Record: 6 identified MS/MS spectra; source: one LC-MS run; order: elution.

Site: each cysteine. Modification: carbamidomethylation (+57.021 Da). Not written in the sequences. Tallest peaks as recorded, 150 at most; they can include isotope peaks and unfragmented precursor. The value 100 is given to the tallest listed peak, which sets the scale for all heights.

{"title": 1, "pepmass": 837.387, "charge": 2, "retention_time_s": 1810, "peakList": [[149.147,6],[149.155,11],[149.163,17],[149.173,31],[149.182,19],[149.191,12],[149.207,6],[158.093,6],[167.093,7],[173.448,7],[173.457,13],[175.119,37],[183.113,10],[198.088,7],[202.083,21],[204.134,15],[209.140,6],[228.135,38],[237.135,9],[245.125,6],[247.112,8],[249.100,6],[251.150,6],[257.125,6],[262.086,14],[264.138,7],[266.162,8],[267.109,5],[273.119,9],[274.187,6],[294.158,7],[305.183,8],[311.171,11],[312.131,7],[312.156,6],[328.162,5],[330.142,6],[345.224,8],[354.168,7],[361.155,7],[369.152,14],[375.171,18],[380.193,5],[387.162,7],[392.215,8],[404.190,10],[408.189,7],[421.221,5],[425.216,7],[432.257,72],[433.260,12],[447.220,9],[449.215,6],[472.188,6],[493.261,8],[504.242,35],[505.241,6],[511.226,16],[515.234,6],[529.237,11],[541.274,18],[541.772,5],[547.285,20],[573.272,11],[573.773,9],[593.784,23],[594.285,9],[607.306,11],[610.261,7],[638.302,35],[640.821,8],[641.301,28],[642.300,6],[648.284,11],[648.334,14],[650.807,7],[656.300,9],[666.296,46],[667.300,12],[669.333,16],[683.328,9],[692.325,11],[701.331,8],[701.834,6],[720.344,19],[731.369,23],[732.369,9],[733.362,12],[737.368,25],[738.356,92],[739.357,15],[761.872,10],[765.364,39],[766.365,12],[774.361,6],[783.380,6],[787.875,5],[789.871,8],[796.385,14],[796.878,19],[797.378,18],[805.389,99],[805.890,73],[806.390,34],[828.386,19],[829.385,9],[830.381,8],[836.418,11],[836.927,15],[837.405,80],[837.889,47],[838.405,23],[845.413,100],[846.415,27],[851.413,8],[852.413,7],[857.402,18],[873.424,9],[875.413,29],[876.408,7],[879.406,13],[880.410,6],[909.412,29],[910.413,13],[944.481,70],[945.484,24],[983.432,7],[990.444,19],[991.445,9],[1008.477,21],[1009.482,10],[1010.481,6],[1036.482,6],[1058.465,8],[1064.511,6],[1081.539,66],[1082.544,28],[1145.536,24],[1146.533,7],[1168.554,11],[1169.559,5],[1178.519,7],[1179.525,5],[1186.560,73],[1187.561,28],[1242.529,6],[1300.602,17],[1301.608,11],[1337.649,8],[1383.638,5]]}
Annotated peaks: y1 (175.119), y2 (274.187), y3 (345.224), y4 (432.257), y5 (547.285), y6 (648.334), y8 (909.412), y9 (1008.477), y10 (1145.536), y10^2 (573.272), b7 (529.237), b8 (666.296), b9 (765.364), b10 (879.406), y1-NH3 (158.093), y7-CH4SO (731.369), y8-CH4SO (845.413), y9-CH4SO (944.481), y10-CH4SO (1081.539), y10-CH4SO^2 (541.274), b3-H2O (198.088), b7-H2O (511.226), b8-H2O (648.284), b13-CH4SO (1178.519), a8 (638.302), a9 (737.368), a10 (851.413), precursor-CH4SO^2 (805.389), precursor-H2O^2 (828.386), int SGAG (273.119), int VNM[Oxidation] (361.155), y4+i (433.260), y10-CH4SO^2+i (541.772), y10^2+i (573.773), b8+i (667.300), y7-CH4SO+i (732.369), b9+i (766.365), precursor-CH4SO^2+i (805.890), precursor-CH4SO^2+2i (806.390), y8-CH4SO+i (846.415), a10+i (852.413), b10+i (880.410), y8+i (910.413), y9-CH4SO+i (945.484), y9+i (1009.482), y9+2i (1010.481), y10-CH4SO+i (1082.544), y10+i (1146.533), b13-CH4SO+i (1179.525)
Sequence: ASGAGGQHVNM[Oxidation]TDSAVR
Confidence in the match: very high
Theoretical neutral mass: 1672.7587 Da
Matched intensity: 46%
Bonds covered: 10 of 16
Protein's organism: Fusobacterium nucleatum
Precursor neutral mass: 1672.759 Da
Residues whose order the peaks leave open: A1-Q7

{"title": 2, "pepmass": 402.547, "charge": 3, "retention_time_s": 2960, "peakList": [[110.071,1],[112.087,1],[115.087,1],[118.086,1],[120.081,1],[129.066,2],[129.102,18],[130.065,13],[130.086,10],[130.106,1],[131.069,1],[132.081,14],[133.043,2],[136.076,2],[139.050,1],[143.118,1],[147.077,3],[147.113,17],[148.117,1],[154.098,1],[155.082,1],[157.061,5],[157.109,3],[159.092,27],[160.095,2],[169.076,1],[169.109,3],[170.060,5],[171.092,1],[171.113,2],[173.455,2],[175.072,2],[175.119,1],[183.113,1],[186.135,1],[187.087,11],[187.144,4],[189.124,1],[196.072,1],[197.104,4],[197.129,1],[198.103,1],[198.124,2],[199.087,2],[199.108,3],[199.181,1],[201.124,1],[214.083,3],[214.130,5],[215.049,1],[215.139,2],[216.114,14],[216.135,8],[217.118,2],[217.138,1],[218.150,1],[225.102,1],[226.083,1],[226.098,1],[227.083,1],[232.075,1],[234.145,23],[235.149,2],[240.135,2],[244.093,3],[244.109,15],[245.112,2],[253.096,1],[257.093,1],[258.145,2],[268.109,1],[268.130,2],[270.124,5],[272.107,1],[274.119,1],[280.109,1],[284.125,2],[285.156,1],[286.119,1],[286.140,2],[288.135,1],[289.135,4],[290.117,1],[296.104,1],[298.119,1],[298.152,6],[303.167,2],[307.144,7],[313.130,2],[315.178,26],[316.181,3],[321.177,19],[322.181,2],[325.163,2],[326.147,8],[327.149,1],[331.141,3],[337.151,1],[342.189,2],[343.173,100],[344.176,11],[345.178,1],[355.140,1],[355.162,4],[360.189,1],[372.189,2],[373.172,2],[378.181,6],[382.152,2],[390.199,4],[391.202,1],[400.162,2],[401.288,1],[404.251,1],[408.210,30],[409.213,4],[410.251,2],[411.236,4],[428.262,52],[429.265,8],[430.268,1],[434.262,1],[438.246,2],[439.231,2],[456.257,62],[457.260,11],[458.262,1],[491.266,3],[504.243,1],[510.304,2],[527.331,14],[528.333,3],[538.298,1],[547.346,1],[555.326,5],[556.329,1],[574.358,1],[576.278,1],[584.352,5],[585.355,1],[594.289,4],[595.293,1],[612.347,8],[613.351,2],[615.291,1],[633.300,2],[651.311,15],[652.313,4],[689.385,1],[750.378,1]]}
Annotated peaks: y1 (147.113), y2 (234.145), y3 (321.177), y4 (408.210), y5 (594.289), y6 (651.311), y7 (750.378), b2 (214.130), b3 (343.173), b4 (456.257), b5 (555.326), b6 (612.347), y1-H2O (129.102), y1-NH3 (130.086), y2-H2O (216.135), y3-H2O (303.167), y4-H2O (390.199), y5-H2O (576.278), y5-NH3^2 (289.135), y6-H2O (633.300), b2-NH3 (197.104), b3-H2O (325.163), b3-NH3 (326.147), b4-H2O (438.246), b4-NH3 (439.231), b5-NH3 (538.298), a2 (186.135), a3 (315.178), a4 (428.262), a5 (527.331), a6 (584.352), int SS-CO (147.077), int SS-H2O (157.061), int SS (175.072), int GW-CO (216.114), int GW (244.109), int WS (274.119), int GWS-H2O (313.130), int GWS (331.141), imm R-NH3 (112.087), imm W (159.092), y1-H2O+i (130.106), y1+i (148.117), imm W+i (160.095), int GW-CO+i (217.118), y2-H2O+i (217.138), y2+i (235.149), int GW+i (245.112), a3+i (316.181), y3+i (322.181), b3-NH3+i (327.149), b3+i (344.176), b3+2i (345.178), y4-H2O+i (391.202), y4+i (409.213), a4+i (429.265), a4+2i (430.268), b4+i (457.260), b4+2i (458.262), a5+i (528.333), b5+i (556.329), a6+i (585.355), y5+i (595.293), b6+i (613.351), y6+i (652.313)
Sequence: RGELVGWSSSK
Confidence in the match: very high
Theoretical neutral mass: 1204.6200 Da
Matched intensity: 77%
Bonds covered: 9 of 10
Protein's organism: Fusobacterium nucleatum
Precursor neutral mass: 1204.619 Da
Residues whose order the peaks leave open: R1-G2

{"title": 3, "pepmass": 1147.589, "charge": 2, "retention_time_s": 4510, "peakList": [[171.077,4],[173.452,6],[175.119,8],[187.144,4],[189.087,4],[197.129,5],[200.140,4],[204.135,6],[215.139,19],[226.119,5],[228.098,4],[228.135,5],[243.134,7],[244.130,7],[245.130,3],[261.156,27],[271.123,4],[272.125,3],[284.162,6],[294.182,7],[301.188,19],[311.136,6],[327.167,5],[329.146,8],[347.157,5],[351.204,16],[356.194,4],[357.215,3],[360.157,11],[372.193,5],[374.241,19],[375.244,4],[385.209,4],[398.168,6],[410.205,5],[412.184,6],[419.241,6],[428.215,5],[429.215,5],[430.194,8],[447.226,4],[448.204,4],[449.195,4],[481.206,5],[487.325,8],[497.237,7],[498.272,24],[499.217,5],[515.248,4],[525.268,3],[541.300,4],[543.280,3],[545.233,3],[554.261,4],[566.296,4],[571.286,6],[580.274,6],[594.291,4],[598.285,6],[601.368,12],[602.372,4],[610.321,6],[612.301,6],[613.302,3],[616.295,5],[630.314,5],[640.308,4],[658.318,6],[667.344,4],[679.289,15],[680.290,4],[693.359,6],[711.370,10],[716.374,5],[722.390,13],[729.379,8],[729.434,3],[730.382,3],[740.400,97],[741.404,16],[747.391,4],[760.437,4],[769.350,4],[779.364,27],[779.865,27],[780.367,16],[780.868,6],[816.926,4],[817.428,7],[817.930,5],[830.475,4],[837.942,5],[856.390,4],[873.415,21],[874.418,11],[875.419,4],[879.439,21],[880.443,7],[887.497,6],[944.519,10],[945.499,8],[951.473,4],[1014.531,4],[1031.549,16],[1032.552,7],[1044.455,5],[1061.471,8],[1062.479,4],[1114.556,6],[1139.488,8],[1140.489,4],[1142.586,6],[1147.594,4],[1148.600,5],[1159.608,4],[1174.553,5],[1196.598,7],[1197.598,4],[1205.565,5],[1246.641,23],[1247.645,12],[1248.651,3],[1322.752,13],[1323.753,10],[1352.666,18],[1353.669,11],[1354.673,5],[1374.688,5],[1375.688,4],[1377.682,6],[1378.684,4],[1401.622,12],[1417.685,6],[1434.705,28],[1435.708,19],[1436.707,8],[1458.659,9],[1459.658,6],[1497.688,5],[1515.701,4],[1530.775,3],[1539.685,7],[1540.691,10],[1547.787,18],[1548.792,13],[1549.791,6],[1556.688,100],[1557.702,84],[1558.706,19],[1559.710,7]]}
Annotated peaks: y2 (261.156), y3 (374.241), y4 (487.325), y5 (601.368), y6 (729.434), y7 (830.475), y8 (887.497), y9 (944.519), y10 (1031.549), y11 (1159.608), y12 (1246.641), y13 (1377.682), y14 (1434.705), y15 (1547.787), b2 (215.139), b8 (747.391), y2-NH3 (244.130), y3-NH3 (357.215), y10-NH3 (1014.531), y11-NH3 (1142.586), y14-NH3 (1417.685), y15-NH3 (1530.775), b2-H2O (197.129), b3-H2O (284.162), b4-H2O (385.209), b6-H2O (543.280), b7-H2O (630.314), b8-H2O (729.379), a2 (187.144), precursor^2 (1147.594), int TSTG (347.157), int QNI (356.194), y3+i (375.244), y5+i (602.372), b8-H2O+i (730.382), y10+i (1032.552), y12+i (1247.645), y12+2i (1248.651), y13+i (1378.684), y14+i (1435.708), y14+2i (1436.707), y15+i (1548.792), y15+2i (1549.791)
Sequence: ITSTGTSVLGMSQSGGTQNIINK
Confidence in the match: very high
Theoretical neutral mass: 2293.1584 Da
Matched intensity: 26%
Bonds covered: 15 of 22
Protein's organism: Fusobacterium nucleatum
Precursor neutral mass: 2293.163 Da
Residues whose order the peaks leave open: I1-T2, S3-V8, N22-K23

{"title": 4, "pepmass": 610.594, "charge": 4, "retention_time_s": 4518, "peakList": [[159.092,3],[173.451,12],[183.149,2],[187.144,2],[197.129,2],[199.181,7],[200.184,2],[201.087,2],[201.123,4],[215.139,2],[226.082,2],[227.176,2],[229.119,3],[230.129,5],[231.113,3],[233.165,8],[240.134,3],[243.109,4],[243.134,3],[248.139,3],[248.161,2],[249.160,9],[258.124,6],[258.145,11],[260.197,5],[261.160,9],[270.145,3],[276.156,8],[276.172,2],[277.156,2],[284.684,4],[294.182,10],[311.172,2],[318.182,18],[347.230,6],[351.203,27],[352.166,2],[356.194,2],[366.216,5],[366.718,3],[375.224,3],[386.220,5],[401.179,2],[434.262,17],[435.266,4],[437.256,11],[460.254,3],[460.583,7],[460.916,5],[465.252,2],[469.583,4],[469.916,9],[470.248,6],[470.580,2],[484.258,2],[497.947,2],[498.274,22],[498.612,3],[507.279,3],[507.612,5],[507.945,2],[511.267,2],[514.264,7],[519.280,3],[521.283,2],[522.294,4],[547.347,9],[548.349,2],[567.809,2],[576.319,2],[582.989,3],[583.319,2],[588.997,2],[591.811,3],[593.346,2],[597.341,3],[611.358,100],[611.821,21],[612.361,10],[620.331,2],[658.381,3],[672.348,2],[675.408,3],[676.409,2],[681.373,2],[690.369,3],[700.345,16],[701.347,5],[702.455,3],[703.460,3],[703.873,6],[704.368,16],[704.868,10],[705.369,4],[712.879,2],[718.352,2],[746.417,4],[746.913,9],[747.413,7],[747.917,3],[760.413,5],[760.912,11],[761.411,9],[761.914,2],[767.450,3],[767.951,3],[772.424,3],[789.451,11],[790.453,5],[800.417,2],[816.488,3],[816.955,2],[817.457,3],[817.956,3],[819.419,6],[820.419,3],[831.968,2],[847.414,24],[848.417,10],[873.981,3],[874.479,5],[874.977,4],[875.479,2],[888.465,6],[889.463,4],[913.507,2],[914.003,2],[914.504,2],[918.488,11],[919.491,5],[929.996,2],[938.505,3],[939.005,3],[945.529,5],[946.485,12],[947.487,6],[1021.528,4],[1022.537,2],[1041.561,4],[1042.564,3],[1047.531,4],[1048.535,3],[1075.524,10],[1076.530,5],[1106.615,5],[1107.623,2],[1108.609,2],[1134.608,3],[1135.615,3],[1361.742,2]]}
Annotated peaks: y2 (260.197), y3 (347.230), y4 (434.262), y5 (547.347), y6 (675.408), y7 (789.451), y13^2 (767.450), y14^2 (831.968), y15^2 (913.507), b11^2 (712.879), b14^3 (588.997), y6-NH3 (658.381), y7-NH3 (772.424), b2-H2O (258.124), b3-H2O (386.220), b4-NH3 (484.258), b5-NH3 (597.341), b6-NH3 (760.413), b7-H2O (888.465), b9-NH3^2 (591.811), b11-H2O^2 (703.873), b11-NH3^2 (704.368), b12-NH3^2 (760.912), b13-H2O^2 (816.955), b13-NH3^2 (817.457), b14-H2O^2 (873.981), b14-NH3^2 (874.479), b15-NH3^2 (938.505), a2 (248.139), int INQ (356.194), int HRPQ (519.280), y4+i (435.266), y5+i (548.349), y6+i (676.409), b11-NH3^2+i (704.868), b11-NH3^2+2i (705.369), b12-NH3^2+i (761.411), b12-NH3^2+2i (761.914), y13^2+i (767.951), y7+i (790.453), b13-NH3^2+i (817.956), b14-NH3^2+i (874.977), b14-NH3^2+2i (875.479), b7-H2O+i (889.463), y15^2+i (914.003), y15^2+2i (914.504), b15-NH3^2+i (939.005)
Sequence: QFKPLYEHRPQLINQISSIK
Confidence in the match: very high
Theoretical neutral mass: 2438.3434 Da
Matched intensity: 25%
Bonds covered: 10 of 19
Protein's organism: Fusobacterium nucleatum
Precursor neutral mass: 2438.347 Da
Residues whose order the peaks leave open: Q1-L5, H8-Q11, I19-K20
Likely also present: RDEIWFVEK, 2+, precursor 611.32. Ions: y2 (276.156), y3 (375.224), b3 (401.179), b4 (514.264), y4 (522.294), b5 (700.345), b6 (847.414), b7 (946.485), b8 (1075.524)

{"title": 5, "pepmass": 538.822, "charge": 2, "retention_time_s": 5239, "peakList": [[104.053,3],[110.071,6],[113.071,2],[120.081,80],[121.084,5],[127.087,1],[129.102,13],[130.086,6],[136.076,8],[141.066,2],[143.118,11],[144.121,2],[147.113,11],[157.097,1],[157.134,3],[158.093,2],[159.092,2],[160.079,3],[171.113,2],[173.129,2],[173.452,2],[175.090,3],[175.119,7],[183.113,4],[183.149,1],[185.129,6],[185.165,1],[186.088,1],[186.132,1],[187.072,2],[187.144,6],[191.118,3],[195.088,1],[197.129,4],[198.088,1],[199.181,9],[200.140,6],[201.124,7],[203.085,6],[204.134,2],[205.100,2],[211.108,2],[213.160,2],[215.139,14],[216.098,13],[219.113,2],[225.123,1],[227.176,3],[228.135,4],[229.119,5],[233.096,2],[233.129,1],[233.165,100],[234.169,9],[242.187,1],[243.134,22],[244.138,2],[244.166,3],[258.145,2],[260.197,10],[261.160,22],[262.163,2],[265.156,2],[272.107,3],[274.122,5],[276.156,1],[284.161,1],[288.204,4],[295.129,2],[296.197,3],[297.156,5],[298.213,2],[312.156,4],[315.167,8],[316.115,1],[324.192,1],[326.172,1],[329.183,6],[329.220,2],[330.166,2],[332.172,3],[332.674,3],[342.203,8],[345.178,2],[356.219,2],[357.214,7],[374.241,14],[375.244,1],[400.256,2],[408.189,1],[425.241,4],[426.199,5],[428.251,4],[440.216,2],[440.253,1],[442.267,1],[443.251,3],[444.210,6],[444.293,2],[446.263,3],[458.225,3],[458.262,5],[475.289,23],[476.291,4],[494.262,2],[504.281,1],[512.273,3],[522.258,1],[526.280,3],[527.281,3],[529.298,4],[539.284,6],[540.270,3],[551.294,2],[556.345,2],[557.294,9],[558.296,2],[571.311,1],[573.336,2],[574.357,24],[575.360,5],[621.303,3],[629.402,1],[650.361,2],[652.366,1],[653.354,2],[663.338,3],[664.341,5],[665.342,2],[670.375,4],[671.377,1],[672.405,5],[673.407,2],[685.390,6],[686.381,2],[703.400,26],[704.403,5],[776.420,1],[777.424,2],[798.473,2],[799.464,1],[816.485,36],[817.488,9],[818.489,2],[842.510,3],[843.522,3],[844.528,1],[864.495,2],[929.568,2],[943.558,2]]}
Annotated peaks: y1 (147.113), y2 (260.197), y4 (475.289), y5 (574.357), y7 (816.485), y8 (929.568), b2 (261.160), b3 (374.241), b6 (703.400), y1-H2O (129.102), y1-NH3 (130.086), y2-H2O (242.187), y3-NH3 (357.214), y4-NH3 (458.262), y5-H2O (556.345), y7-H2O (798.473), y7-NH3 (799.464), b6-H2O (685.390), a2 (233.165), int VT-CO (173.129), int VT-H2O (183.113), int TN-H2O (198.088), int II-CO (199.181), int NI-CO (200.140), int VT (201.124), int EV-H2O (211.108), int IE-CO (215.139), int TN (216.098), int IE-H2O (225.123), int II (227.176), int NI (228.135), int EV (229.119), int IE (243.134), int VTN-H2O (297.156), int EVT-H2O (312.156), int VTN (315.167), int IEV-H2O (324.192), int TNI (329.183), int EVT (330.166), int IEV (342.203), int IIE (356.219), int VTNI (428.251), int IEVT (443.251), int EVTN (444.210), imm F (120.081), imm F+i (121.084), a2+i (234.169), int IE+i (244.138), b2+i (262.163), b3+i (375.244), y4+i (476.291), y5+i (575.360), b6+i (704.403), y7+i (817.488), y7+2i (818.489)
Sequence: FIIEVTNIK
Confidence in the match: very high
Theoretical neutral mass: 1075.6277 Da
Matched intensity: 69%
Bonds covered: 8 of 8
Protein's organism: Fusobacterium nucleatum
Precursor neutral mass: 1075.629 Da
Residues whose order the peaks leave open: none

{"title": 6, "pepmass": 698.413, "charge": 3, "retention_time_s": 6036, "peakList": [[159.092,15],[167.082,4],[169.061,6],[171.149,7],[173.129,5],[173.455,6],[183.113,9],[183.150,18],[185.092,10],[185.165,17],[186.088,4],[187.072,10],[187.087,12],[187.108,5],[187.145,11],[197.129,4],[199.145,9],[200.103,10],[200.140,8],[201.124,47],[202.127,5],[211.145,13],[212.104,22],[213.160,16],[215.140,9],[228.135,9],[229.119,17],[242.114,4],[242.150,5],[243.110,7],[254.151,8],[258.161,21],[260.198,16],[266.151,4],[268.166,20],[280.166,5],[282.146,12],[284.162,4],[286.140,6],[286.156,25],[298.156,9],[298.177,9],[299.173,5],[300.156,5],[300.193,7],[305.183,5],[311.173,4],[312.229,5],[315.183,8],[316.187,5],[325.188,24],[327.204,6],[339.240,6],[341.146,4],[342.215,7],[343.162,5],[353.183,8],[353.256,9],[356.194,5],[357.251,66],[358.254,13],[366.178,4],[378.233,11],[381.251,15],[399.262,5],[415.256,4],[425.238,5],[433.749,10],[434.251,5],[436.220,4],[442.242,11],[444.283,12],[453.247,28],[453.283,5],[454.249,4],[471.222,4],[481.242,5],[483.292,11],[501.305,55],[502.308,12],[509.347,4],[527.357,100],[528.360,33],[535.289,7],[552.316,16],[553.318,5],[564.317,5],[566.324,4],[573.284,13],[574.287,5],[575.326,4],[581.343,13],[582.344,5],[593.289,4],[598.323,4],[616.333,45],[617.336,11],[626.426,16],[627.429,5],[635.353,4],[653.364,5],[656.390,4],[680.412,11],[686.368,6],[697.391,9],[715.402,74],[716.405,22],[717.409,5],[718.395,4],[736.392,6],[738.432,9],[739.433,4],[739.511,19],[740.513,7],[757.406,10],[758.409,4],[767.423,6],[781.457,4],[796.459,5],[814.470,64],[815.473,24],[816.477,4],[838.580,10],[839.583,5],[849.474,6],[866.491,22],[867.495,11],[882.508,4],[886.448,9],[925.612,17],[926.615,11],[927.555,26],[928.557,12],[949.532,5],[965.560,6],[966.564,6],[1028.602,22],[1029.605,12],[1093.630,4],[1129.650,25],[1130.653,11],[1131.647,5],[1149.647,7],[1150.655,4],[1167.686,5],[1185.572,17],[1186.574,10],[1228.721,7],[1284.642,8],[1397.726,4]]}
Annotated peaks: y2 (260.198), y3 (357.251), y4 (444.283), y5 (501.305), b2 (286.156), b6 (738.432), b7 (866.491), b7^2 (433.749), b8 (965.560), y3-H2O (339.240), y5-H2O^2 (242.150), y6-NH3 (598.323), y6-H2O^2 (299.173), y8-NH3 (796.459), b7-NH3^2 (425.238), b10-H2O (1149.647), b10-H2O^2 (575.326), a2 (258.161), int GSP (242.114), int SPI-H2O (280.166), int SPI (298.177), int LVV (312.229), int TTL (316.187), int PNL (325.188), int NLQ (356.194), int VTTL (415.256), int PNLQ (453.247), int KPNL (453.283), int PNLQV (552.316), int PNLQVT (653.364), imm W (159.092), y3+i (358.254), b7^2+i (434.251), int PNLQ+i (454.249), y5+i (502.308), int PNLQV+i (553.318), b6+i (739.433), b7+i (867.495), b8+i (966.564), b10-H2O+i (1150.655)
Sequence: VWKPNLQVTTLVVNGSPIK
Confidence in the match: high
Theoretical neutral mass: 2092.2045 Da
Matched intensity: 27%
Bonds covered: 8 of 18
Protein's organism: Fusobacterium nucleatum
Precursor neutral mass: 2092.217 Da
Residues whose order the peaks leave open: V1-W2, K3-L6, T9-N14, I18-K19

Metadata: In terms of species, the sample is from Fusobacterium nucleatum subsp. nucleatum ATCC 23726. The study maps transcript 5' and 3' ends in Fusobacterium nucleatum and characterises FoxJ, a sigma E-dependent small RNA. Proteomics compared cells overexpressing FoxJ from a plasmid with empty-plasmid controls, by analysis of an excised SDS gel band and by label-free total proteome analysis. The sample: strain: ATCC 23726; material: cells; genome: NZ_CP028109.1. Cleaved with trypsin. The spectra come from Orbitrap Fusion, and fragmentation was by HCD.